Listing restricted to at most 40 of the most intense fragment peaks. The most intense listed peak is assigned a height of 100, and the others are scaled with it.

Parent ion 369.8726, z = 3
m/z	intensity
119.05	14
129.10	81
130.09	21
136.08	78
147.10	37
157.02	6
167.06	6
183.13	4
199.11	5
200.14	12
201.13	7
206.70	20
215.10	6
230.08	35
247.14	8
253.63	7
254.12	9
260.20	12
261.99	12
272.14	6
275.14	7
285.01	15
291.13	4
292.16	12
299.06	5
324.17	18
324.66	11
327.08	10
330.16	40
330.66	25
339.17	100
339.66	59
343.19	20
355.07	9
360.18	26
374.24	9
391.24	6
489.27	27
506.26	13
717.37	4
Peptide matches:
1. YKVDIDNIK - high
Mods: none | Precursor mass error: -1.1 ppm | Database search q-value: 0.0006 | Protein match: Thermosome subunit (PFDSM3638_09940, A0A5C0XS07) | Location: 193-201
Ions assigned:
mz,ion
129.10,y1-H2O
136.08,Imm-Y
253.63,b4^2
260.20,y2
275.14,b2-NH3
292.16,b2
374.24,y3
391.24,b3
489.27,y4
506.26,b4
717.37,y6

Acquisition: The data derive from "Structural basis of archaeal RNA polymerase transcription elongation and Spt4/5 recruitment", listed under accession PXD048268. The sample originates from Pyrococcus furiosus. Sample conditions: strain: HisOnly; material: His-tag affinity eluate from cell lysate; genotype: plasmid expressing 6xHis-tag only; treatment: pulldown bait: His-tag only (control); time: 12 hours growth; medium: half-strength SME with yeast extract, peptone, pyruvate; setting: 95 °C, anaerobic. Protease for the digest: trypsin. The mass spectrometer used for acquisition was Q Exactive HF.